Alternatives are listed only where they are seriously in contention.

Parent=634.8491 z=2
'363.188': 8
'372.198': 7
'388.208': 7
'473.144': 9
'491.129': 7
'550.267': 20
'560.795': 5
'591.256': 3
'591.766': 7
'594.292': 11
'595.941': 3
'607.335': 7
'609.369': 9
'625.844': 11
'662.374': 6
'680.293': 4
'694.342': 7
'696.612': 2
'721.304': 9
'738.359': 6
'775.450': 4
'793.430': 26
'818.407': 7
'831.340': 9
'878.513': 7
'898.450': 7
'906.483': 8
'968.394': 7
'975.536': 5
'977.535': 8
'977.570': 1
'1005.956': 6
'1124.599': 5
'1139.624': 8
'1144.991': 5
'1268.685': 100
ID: AREHLSVLSEK (prob. 90%)
Mods: none
Calculated mass: 1267.6884 Da
Share of listed intensity explained: 21%
Residues whose order the peaks leave open: A1-H4, S6-V7, S9-K11
Peak identities:
ion	m/z
y3	363.188
b7-H2O++	388.208
b5	607.335
p-H2O++	625.844
y6	662.374
y7	775.450
b7	793.430
b9-H2O	975.536

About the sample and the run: Proteins were subjected to digestion with trypsin.